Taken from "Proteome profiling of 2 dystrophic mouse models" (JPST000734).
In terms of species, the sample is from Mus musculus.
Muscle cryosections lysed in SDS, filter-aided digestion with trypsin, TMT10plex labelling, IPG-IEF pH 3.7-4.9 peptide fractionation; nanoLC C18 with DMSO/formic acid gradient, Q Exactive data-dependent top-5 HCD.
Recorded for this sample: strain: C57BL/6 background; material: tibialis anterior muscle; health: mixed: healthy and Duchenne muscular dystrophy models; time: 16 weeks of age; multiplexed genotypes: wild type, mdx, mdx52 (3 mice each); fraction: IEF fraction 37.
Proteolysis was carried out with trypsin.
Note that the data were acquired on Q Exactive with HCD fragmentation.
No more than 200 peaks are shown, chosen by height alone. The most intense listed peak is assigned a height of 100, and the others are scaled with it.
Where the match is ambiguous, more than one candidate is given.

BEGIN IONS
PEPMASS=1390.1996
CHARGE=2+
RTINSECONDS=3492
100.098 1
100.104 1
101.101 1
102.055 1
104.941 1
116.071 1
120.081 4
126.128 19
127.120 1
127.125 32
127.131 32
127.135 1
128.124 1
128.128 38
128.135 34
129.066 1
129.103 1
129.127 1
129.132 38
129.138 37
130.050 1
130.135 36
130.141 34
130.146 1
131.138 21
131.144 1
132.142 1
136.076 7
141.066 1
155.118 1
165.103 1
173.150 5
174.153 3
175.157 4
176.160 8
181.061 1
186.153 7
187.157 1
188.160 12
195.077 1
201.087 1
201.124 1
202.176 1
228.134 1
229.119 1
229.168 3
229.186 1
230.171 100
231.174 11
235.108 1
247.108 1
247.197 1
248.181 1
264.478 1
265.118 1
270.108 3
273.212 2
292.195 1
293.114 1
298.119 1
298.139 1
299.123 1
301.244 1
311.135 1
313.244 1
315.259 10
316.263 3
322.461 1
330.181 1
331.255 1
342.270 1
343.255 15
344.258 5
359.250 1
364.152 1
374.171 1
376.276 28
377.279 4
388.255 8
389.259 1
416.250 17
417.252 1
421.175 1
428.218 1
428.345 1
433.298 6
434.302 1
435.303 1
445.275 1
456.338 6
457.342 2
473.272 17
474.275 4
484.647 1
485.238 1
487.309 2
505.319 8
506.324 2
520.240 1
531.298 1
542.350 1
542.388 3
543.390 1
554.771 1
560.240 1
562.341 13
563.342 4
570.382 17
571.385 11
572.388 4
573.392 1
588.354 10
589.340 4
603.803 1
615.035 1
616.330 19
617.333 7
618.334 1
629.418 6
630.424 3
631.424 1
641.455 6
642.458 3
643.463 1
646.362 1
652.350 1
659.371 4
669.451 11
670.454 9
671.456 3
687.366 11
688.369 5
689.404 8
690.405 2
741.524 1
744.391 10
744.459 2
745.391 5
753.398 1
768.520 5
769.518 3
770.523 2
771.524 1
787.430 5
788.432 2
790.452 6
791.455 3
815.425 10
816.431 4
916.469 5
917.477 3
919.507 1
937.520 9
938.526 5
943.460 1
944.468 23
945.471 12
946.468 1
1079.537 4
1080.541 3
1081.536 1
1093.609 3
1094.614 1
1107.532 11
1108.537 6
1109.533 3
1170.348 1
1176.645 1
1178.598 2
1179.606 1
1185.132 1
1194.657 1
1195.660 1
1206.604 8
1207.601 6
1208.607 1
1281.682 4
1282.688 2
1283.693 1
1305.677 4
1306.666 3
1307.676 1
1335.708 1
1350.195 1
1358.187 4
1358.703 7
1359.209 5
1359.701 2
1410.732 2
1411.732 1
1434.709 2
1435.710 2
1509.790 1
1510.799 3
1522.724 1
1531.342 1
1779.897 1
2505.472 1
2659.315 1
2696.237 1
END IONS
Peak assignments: 376.276 y1 +K(+229.16), 505.319 y2 +E, 652.350 y3 +M(+15.99), 753.398 y4 +T, 416.250 b1 +(+229.16)-W, 473.272 b2 +G, 616.330 b3 +E(+14.02), 687.366 b4 +A, 744.391 b5 +G, 815.425 b6 +A, 944.468 b7 +E, 1107.532 b8 +Y, 1206.604 b9 +V, 1305.677 b10 +V, 1434.709 b11 +E, 359.250 y1-NH3, 487.309 y2-H2O, 588.354 y3-CH4SO, 689.404 y4-CH4SO, 790.452 y5-CH4SO, 937.520 y6-CH4SO, 1093.609 y8-CH4SO, 1194.657 y9-CH4SO, 1281.682 y10-CH4SO, 1410.732 y11-CH4SO, 388.255 a1, 445.275 a2, 659.371 a4, 787.430 a6, 916.469 a7, 1079.537 a8, 1178.598 a9, 364.152 internal AEY, 421.175 internal GAEY, 102.055 Imm-E, 120.081 Imm-F, 136.076 Imm-Y, 230.171 cleaved tag, 126.128 tag reporter, 127.120 tag reporter, 127.125 tag reporter, 127.131 tag reporter, 127.135 tag reporter, 128.124 tag reporter, 128.128 tag reporter, 128.135 tag reporter, 129.127 tag reporter, 129.132 tag reporter, 129.138 tag reporter, 130.135 tag reporter, 130.141 tag reporter, 130.146 tag reporter, 131.138 tag reporter, 131.144 tag reporter, 132.142 tag reporter+i, 231.174 cleaved tag+i, 377.279 y1+i, 389.259 a1+i, 417.252 b1+i, 474.275 b2+i, 506.324 y2+i, 617.333 b3+i, 618.334 b3+2i, 688.369 b4+i, 690.405 y4-CH4SO+i, 745.391 b5+i, 788.432 a6+i, 791.455 y5-CH4SO+i, 816.431 b6+i, 917.477 a7+i, 938.526 y6-CH4SO+i, 945.471 b7+i, 946.468 b7+2i, 1080.541 a8+i, 1081.536 a8+2i, 1094.614 y8-CH4SO+i, 1108.537 b8+i, 1109.533 b8+2i, 1179.606 a9+i, 1195.660 y9-CH4SO+i, 1207.601 b9+i, 1208.607 b9+2i, 1282.688 y10-CH4SO+i, 1283.693 y10-CH4SO+2i, 1411.732 y11-CH4SO+i, 1435.710 b11+i
Candidate peptides:
1. (+229.16)-WGE(+14.02)AGAEYVVESTGVFTTM(+15.99)EK(+229.16) (0.90)
Mods: a TMT 6/10/11-plex tag on the N-terminus, methylation on E3, oxidation on M19 and a TMT 6/10/11-plex tag on K21
Precursor mass error: +0.7 ppm
Measured neutral mass: 2778.385 Da
Residues the ladder does not order: S12-T17